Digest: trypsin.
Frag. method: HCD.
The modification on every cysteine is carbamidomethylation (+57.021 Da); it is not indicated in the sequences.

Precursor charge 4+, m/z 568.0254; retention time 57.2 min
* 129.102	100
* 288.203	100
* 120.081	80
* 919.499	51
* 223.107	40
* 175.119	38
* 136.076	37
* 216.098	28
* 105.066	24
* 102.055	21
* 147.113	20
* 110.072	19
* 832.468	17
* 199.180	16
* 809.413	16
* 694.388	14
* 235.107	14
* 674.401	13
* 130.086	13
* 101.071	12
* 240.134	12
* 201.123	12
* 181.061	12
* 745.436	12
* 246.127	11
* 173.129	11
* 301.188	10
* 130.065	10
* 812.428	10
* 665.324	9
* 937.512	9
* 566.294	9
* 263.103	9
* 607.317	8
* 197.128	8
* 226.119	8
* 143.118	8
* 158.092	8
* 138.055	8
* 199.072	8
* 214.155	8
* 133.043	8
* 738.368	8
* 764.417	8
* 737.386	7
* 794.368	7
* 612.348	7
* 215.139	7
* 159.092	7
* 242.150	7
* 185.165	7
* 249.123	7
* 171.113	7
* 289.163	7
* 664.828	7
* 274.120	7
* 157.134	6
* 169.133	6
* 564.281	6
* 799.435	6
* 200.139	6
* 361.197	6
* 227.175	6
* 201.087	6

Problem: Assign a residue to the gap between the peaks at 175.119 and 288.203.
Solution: That is a gap of 113.084, so it matches leucine or isoleucine (L/I) (residue mass 113.084).

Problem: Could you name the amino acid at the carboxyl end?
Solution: Arginine, R.

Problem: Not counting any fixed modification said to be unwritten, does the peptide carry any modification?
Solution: The answer is no.

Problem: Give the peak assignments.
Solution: 175.119 y1; 288.203 y2; 566.294 y4; 694.388 y5; 809.413 y6; 937.512 y7; 607.317 y9(2+); 664.828 y10(2+); 738.368 y11(2+); 564.281 b5; 665.324 b6; 794.368 b7; 158.092 y1-NH3; 919.499 y7-H2O; 223.107 a2; 235.107 int FD-CO; 263.103 int FD; 102.055 imm. E; 120.081 imm. F; 136.076 imm. Y

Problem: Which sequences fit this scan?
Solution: SYKNATEFDFEKDKYDIR
Certainty: high, 99%
Next best: none in contention

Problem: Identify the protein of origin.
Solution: MORC family CW-type zinc finger protein 3 (MORC3, Q14149), residues 203 to 220.

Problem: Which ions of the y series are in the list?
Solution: y1, y2, y4, y5, y6, y7, y9, y10 and y11.